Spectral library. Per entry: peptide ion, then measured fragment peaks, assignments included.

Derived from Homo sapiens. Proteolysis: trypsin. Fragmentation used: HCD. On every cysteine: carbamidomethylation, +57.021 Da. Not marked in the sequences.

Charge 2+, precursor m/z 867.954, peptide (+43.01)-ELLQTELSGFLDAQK
100.635 ; intensité 0.04,
101.071 ; intensité 0.06 <immonium Q>,
103.216 ; intensité 0.04,
104.497 ; intensité 0.04,
114.273 ; intensité 0.04,
117.525 ; intensité 0.04,
119.693 ; intensité 0.04,
120.081 ; intensité 0.12 <immonium F>,
121.263 ; intensité 0.04,
129.102 ; intensité 0.07 <y(1)-18>,
130.086 ; intensité 0.07 <y(1)-17>,
136.974 ; intensité 0.04,
139.120 ; intensité 0.04,
143.874 ; intensité 0.04,
145.061 ; intensité 0.10 <a(1)>,
147.113 ; intensité 0.19 <y(1)>,
149.059 ; intensité 0.04,
149.671 ; intensité 0.05,
155.153 ; intensité 0.05,
160.929 ; intensité 0.04,
173.056 ; intensité 0.68 <b(1)>,
175.119 ; intensité 0.07,
199.181 ; intensité 0.08,
204.581 ; intensité 0.05,
211.525 ; intensité 0.05,
212.101 ; intensité 0.07,
216.605 ; intensité 0.05,
218.232 ; intensité 0.04,
225.126 ; intensité 0.05 <internal EL-18>,
243.134 ; intensité 0.05 <internal EL>,
253.631 ; intensité 0.04,
258.145 ; intensité 0.25 <a(2)>,
260.195 ; intensité 0.05,
275.172 ; intensité 0.11 <y(2)>,
286.140 ; intensité 1.00 <b(2)>,
314.879 ; intensité 0.05,
318.379 ; intensité 0.04,
342.133 ; intensité 0.07,
343.203 ; intensité 0.04,
343.838 ; intensité 0.04,
346.209 ; intensité 0.14 <y(3)>,
355.235 ; intensité 0.07 <internal LLQ>,
391.129 ; intensité 0.05,
398.817 ; intensité 0.04,
399.225 ; intensité 0.26 <b(3)>,
414.657 ; intensité 0.05,
455.215 ; intensité 0.09,
461.237 ; intensité 0.11 <y(4)>,
475.310 ; intensité 0.05,
477.702 ; intensité 0.05,
525.520 ; intensité 0.05,
574.319 ; intensité 0.11 <y(5)>,
586.771 ; intensité 0.04,
607.302 ; intensité 0.05,
610.320 ; intensité 0.10 <b(5)-18>,
650.191 ; intensité 0.04,
708.405 ; intensité 0.15,
778.412 ; intensité 0.13 <y(7)>,
783.780 ; intensité 0.05,
788.824 ; intensité 0.04,
795.095 ; intensité 0.05,
812.610 ; intensité 0.05,
821.488 ; intensité 0.25,
830.340 ; intensité 0.04,
838.320 ; intensité 0.04,
865.445 ; intensité 0.19 <y(8)>,
934.566 ; intensité 0.07,
978.526 ; intensité 0.13 <y(9)>,
1005.612 ; intensité 0.20,
1107.559 ; intensité 0.08 <y(10)>,
1120.636 ; intensité 0.12,
1133.364 ; intensité 0.05,
1174.086 ; intensité 0.06,
1209.636 ; intensité 0.08,
1249.645 ; intensité 0.07,
1319.624 ; intensité 0.05,
1337.630 ; intensité 0.06,
1361.150 ; intensité 0.05,
1387.754 ; intensité 0.05,
1508.100 ; intensité 0.04,
1583.159 ; intensité 0.05,
1728.538 ; intensité 0.05
Match probability: 0.99